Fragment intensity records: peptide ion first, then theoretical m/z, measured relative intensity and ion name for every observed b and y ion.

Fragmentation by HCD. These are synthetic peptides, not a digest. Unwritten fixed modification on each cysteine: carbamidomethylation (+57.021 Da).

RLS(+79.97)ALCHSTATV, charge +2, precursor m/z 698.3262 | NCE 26
219.134 (rel. int. 0.170) y2,
270.192 (rel. int. 0.170) b2,
459.704 (rel. int. 0.120) b7^2+,
478.251 (rel. int. 0.090) y5,
503.220 (rel. int. 0.210) b8^2+,
553.744 (rel. int. 0.310) b9^2+,
589.263 (rel. int. 1.000) b10^2+,
615.310 (rel. int. 0.160) y6,
621.312 (rel. int. 0.180) b5,
639.787 (rel. int. 0.730) b11^2+,
775.340 (rel. int. 0.160) y7,
781.343 (rel. int. 0.210) b6,
918.402 (rel. int. 0.280) b7,
959.461 (rel. int. 0.100) y9,
1005.434 (rel. int. 0.090) b8,
1126.460 (rel. int. 0.080) y10

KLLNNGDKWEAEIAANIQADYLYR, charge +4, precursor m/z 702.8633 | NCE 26
175.119 (rel. int. 0.122) y1,
242.186 (rel. int. 0.020) b2,
307.668 (rel. int. 0.020) y4^2+,
338.182 (rel. int. 0.163) y2,
355.270 (rel. int. 0.041) b3,
451.266 (rel. int. 0.163) y3,
464.730 (rel. int. 0.082) y7^2+,
504.600 (rel. int. 0.041) b13^3+,
521.272 (rel. int. 0.082) y8^2+,
528.279 (rel. int. 0.143) b14^3+,
551.958 (rel. int. 0.061) b15^3+,
589.972 (rel. int. 0.020) b16^3+,
599.814 (rel. int. 0.041) b10^2+,
614.330 (rel. int. 0.265) y4,
627.667 (rel. int. 0.082) b17^3+,
635.333 (rel. int. 0.061) b11^2+,
685.350 (rel. int. 0.020) y17^3+,
694.032 (rel. int. 0.041) b19^3+,
699.854 (rel. int. 0.326) b12^2+,
729.357 (rel. int. 0.449) y5,
755.405 (rel. int. 0.041) b7,
756.396 (rel. int. 0.367) b13^2+,
791.915 (rel. int. 0.449) b14^2+,
800.394 (rel. int. 1.000) y6,
824.424 (rel. int. 0.061) b22^3+,
827.433 (rel. int. 0.408) b15^2+,
884.455 (rel. int. 0.959) b16^2+,
928.452 (rel. int. 0.571) y7,
940.997 (rel. int. 0.204) b17^2+,
1041.536 (rel. int. 0.041) y8,
1098.058 (rel. int. 0.041) b20^2+

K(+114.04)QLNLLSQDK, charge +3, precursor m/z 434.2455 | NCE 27
147.113 (rel. int. 0.050) y1,
239.119 (rel. int. 0.020) y4^2+,
262.140 (rel. int. 0.170) y2,
295.661 (rel. int. 0.040) y5^2+,
299.669 (rel. int. 0.030) b4^2+,
356.211 (rel. int. 0.010) b5^2+,
371.204 (rel. int. 0.110) b2,
390.198 (rel. int. 0.040) y3,
477.230 (rel. int. 1.000) y4,
484.288 (rel. int. 0.100) b3,
590.314 (rel. int. 0.430) y5,
598.331 (rel. int. 0.350) b4,
703.398 (rel. int. 0.110) y6,
711.415 (rel. int. 0.380) b5,
817.441 (rel. int. 0.060) y7,
930.525 (rel. int. 0.010) y8

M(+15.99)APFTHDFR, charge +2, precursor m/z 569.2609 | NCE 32
175.119 (rel. int. 0.060) y1,
219.080 (rel. int. 0.230) b2,
287.640 (rel. int. 0.020) y4^2+,
316.133 (rel. int. 0.020) b3,
322.187 (rel. int. 0.830) y2,
338.164 (rel. int. 0.050) y5^2+,
411.698 (rel. int. 0.070) y6^2+,
437.214 (rel. int. 0.080) y3,
460.225 (rel. int. 0.900) y7^2+,
463.201 (rel. int. 0.010) b4,
495.743 (rel. int. 0.060) y8^2+,
574.273 (rel. int. 0.170) y4,
675.321 (rel. int. 0.340) y5,
816.334 (rel. int. 0.080) b7,
822.389 (rel. int. 0.210) y6,
919.442 (rel. int. 1.000) y7,
990.479 (rel. int. 0.070) y8

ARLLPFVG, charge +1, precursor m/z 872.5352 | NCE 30
228.146 (rel. int. 0.260) b2,
341.230 (rel. int. 0.140) b3,
419.229 (rel. int. 1.000) y4,
454.314 (rel. int. 0.470) b4,
532.313 (rel. int. 0.090) y5,
551.366 (rel. int. 0.060) b5,
698.435 (rel. int. 0.080) b6,
797.503 (rel. int. 0.300) b7

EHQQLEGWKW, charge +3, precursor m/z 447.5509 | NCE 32
205.097 (rel. int. 0.260) y1,
267.109 (rel. int. 0.680) b2,
333.192 (rel. int. 0.910) y2,
395.167 (rel. int. 0.710) b3,
519.271 (rel. int. 0.090) y3,
523.226 (rel. int. 1.000) b4,
576.293 (rel. int. 0.470) y4,
636.310 (rel. int. 0.220) b5,
705.336 (rel. int. 0.190) y5

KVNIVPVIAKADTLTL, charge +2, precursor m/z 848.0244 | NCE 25
228.171 (rel. int. 0.070) b2,
233.150 (rel. int. 0.060) y2,
342.214 (rel. int. 0.030) b3,
447.281 (rel. int. 0.010) y4,
455.298 (rel. int. 0.150) b4,
554.366 (rel. int. 1.000) b5,
624.887 (rel. int. 0.060) b12^2+,
633.345 (rel. int. 0.020) y6,
651.419 (rel. int. 0.020) b6,
675.411 (rel. int. 0.030) b13^2+,
731.953 (rel. int. 0.160) b14^2+,
750.487 (rel. int. 0.070) b7,
761.440 (rel. int. 0.050) y7,
832.477 (rel. int. 0.080) y8,
863.571 (rel. int. 0.100) b8,
934.608 (rel. int. 0.070) b9,
945.562 (rel. int. 0.030) y9,
1044.630 (rel. int. 0.020) y10,
1062.703 (rel. int. 0.030) b10,
1141.683 (rel. int. 0.780) y11,
1240.751 (rel. int. 0.100) y12,
1248.767 (rel. int. 0.030) b12,
1467.878 (rel. int. 0.030) y14

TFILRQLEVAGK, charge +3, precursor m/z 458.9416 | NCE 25
204.134 (rel. int. 0.030) y2,
249.123 (rel. int. 0.120) b2,
275.171 (rel. int. 0.020) y3,
362.207 (rel. int. 0.010) b3,
374.240 (rel. int. 0.020) y4,
450.767 (rel. int. 0.030) y8^2+,
503.282 (rel. int. 0.020) y5,
507.309 (rel. int. 0.220) y9^2+,
563.851 (rel. int. 1.000) y10^2+,
637.385 (rel. int. 0.150) y11^2+

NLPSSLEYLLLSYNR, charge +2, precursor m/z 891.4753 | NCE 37
175.119 (rel. int. 0.210) y1,
228.134 (rel. int. 0.210) b2,
289.162 (rel. int. 0.100) y2,
325.187 (rel. int. 0.120) b3,
452.225 (rel. int. 0.170) y3,
539.257 (rel. int. 0.680) y4,
652.341 (rel. int. 0.660) y5,
765.425 (rel. int. 0.800) y6,
777.912 (rel. int. 0.020) y13^2+,
878.509 (rel. int. 0.700) y7,
904.441 (rel. int. 0.020) b8,
1041.573 (rel. int. 1.000) y8,
1170.615 (rel. int. 0.790) y9,
1283.699 (rel. int. 0.280) y10,
1370.731 (rel. int. 0.440) y11,
1457.763 (rel. int. 0.460) y12,
1554.816 (rel. int. 0.930) y13

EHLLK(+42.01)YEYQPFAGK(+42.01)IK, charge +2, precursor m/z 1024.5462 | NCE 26
147.113 (rel. int. 0.050) y1,
260.197 (rel. int. 0.110) y2,
267.109 (rel. int. 0.520) b2,
380.193 (rel. int. 0.750) b3,
430.302 (rel. int. 0.050) y3,
487.324 (rel. int. 0.230) y4,
493.277 (rel. int. 0.280) b4,
558.361 (rel. int. 0.140) y5,
663.382 (rel. int. 0.590) b5,
705.429 (rel. int. 0.020) y6,
778.411 (rel. int. 0.040) y12^2+,
802.482 (rel. int. 1.000) y7,
826.446 (rel. int. 0.280) b6,
891.495 (rel. int. 0.040) y14^2+,
894.951 (rel. int. 0.040) b14^2+,
930.541 (rel. int. 0.170) y8,
951.493 (rel. int. 0.050) b15^2+,
955.488 (rel. int. 0.230) b7,
960.025 (rel. int. 0.130) y15^2+,
1093.604 (rel. int. 0.410) y9,
1118.552 (rel. int. 0.180) b8,
1222.647 (rel. int. 0.480) y10,
1246.610 (rel. int. 0.330) b9,
1385.710 (rel. int. 0.850) y11,
1490.731 (rel. int. 0.030) b11,
1555.816 (rel. int. 0.440) y12,
1561.769 (rel. int. 0.040) b12,
1618.790 (rel. int. 0.010) b13,
1668.900 (rel. int. 0.320) y13,
1781.984 (rel. int. 0.150) y14,
1788.896 (rel. int. 0.030) b14

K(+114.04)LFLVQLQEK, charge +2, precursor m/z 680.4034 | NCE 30
147.113 (rel. int. 0.160) y1,
276.155 (rel. int. 0.140) y2,
356.229 (rel. int. 0.320) b2,
404.214 (rel. int. 0.150) y3,
478.800 (rel. int. 0.020) b7^2+,
503.298 (rel. int. 0.300) b3,
517.298 (rel. int. 0.200) y4,
616.382 (rel. int. 0.180) b4,
645.357 (rel. int. 0.300) y5,
715.450 (rel. int. 0.180) b5,
744.425 (rel. int. 0.340) y6,
843.509 (rel. int. 0.110) b6,
857.509 (rel. int. 0.370) y7,
956.593 (rel. int. 0.100) b7,
1004.578 (rel. int. 1.000) y8,
1084.651 (rel. int. 0.070) b8,
1117.662 (rel. int. 0.150) y9,
1213.694 (rel. int. 0.030) b9

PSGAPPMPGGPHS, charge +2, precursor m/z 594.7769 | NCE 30
106.050 (rel. int. 0.030) y1,
185.092 (rel. int. 0.110) b2,
242.114 (rel. int. 0.310) b3,
313.151 (rel. int. 0.600) b4,
340.162 (rel. int. 0.020) y3,
397.183 (rel. int. 0.010) y4,
410.203 (rel. int. 0.080) b5,
438.705 (rel. int. 0.520) y9^2+,
454.204 (rel. int. 0.020) y5,
507.256 (rel. int. 0.010) b6,
542.256 (rel. int. 0.020) b12^2+,
551.257 (rel. int. 0.350) y6,
638.297 (rel. int. 0.070) b7,
682.298 (rel. int. 0.060) y7,
779.350 (rel. int. 0.190) y8,
849.392 (rel. int. 0.010) b10,
876.403 (rel. int. 1.000) y9,
946.445 (rel. int. 0.020) b11,
947.440 (rel. int. 0.030) y10,
1004.462 (rel. int. 0.090) y11,
1091.494 (rel. int. 0.100) y12